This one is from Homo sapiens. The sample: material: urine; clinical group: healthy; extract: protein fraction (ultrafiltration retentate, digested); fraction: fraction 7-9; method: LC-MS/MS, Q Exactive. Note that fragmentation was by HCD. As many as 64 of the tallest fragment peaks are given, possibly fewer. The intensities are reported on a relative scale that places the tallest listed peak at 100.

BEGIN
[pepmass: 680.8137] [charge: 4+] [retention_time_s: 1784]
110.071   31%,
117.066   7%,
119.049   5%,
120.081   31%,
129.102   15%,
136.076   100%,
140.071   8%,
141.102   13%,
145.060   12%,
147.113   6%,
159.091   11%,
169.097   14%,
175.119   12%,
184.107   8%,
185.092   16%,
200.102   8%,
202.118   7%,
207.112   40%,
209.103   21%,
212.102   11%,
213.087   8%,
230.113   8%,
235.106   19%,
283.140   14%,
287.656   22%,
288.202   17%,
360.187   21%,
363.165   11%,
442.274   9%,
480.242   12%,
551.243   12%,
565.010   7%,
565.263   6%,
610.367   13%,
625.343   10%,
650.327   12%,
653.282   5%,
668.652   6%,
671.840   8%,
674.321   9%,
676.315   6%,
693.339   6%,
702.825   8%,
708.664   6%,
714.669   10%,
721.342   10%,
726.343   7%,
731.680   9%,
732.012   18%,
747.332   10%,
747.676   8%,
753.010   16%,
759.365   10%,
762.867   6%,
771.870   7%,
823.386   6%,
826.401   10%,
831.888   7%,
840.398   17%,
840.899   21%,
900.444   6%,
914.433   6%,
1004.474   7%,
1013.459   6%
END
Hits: {"YAQTPANM(ox)FYIVAC(cam)DNRDQRRD": "fairly high"}
Elemental formula: C114H174N36O38S2
Monoisotopic mass: 2719.2231 Da
Mass error: +0.9 ppm
Share of listed intensity explained: 40%
Bond coverage: 10 of 21
Source protein: Non-secretory ribonuclease (RNASE2, P10153)
Species: Homo sapiens
Observed mass: 2719.226 Da
Order not fixed by the main ion series: Y1-A2, P5-M8, A13-D15, N16-D18, Q19-D22
Labelled peaks: 136.076 imm. Y, 207.112 a(2), 120.081 imm. F, 287.656 y(4)++, 840.899 y(13)++, 235.106 b(2), 753.010 y(18)+++, 283.140 PAN internal, 480.242 y(7)++, 363.165 b(3), 759.365 y(12)++, 702.825 y(11)++, 831.888 y(13)-H2O++, 914.433 y(14)++, 676.315 p-H2O++++, 653.282 y(10)++